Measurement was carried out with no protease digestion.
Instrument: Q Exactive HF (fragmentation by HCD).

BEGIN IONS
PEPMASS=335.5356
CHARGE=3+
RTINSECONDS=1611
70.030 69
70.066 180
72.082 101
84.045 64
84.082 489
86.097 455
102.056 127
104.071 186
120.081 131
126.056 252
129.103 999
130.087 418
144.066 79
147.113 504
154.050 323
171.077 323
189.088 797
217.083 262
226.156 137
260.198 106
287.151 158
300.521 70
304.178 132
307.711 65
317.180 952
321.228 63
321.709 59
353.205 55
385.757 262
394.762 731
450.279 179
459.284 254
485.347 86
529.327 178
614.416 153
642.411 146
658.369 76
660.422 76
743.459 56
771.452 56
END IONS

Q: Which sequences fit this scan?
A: SEFRPKIK, probability 0.99

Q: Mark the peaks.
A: 70.066 -> imm. P | 84.045 -> imm. E-H2O | 84.082 -> imm. K-NH3 | 86.097 -> imm. L/I | 102.056 -> imm. E | 120.081 -> imm. F | 129.103 -> y1-H2O | 130.087 -> y1-NH3 | 147.113 -> y1 | 189.088 -> a2 | 217.083 -> b2 | 226.156 -> internal PK | 260.198 -> y2 | 304.178 -> internal FR | 321.228 -> y5^2+ | 394.762 -> y6^2+ | 450.279 -> y7-H2O^2+ | 459.284 -> y7^2+ | 485.347 -> y4 | 529.327 -> internal FRPK